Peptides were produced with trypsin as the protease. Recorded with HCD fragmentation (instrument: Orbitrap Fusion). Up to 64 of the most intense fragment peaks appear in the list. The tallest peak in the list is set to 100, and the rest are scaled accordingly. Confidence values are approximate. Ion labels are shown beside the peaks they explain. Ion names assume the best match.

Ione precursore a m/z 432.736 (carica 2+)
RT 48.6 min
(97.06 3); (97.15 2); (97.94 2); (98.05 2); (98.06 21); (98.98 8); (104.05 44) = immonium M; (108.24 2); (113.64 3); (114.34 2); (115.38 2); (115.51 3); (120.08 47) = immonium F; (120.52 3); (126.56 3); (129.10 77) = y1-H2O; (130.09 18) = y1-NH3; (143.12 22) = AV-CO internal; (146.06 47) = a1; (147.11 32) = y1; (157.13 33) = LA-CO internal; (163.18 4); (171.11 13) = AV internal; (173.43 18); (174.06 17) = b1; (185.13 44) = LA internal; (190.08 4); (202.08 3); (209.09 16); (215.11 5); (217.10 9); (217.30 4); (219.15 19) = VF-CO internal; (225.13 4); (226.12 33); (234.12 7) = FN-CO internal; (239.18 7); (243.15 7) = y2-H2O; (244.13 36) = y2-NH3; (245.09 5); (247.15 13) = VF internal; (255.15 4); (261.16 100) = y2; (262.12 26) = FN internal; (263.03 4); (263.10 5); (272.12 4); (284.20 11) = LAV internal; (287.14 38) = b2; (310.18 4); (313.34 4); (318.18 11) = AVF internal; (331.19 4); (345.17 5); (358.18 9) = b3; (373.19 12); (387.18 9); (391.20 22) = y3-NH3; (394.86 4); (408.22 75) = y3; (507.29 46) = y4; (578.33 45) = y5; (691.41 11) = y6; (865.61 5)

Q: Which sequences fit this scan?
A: [+42.0106]-MLAVFNK (0.99)

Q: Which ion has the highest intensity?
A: m/z 261.16: y2, the last 2 residues (NK), charge 1+.

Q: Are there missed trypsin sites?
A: No missed cleavages.

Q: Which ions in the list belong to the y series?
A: y1, y2, y3, y4, y5 and y6.

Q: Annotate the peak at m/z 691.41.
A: What appears at m/z 691.41 is y6, namely the last 6 residues (LAVFNK), charge 1+.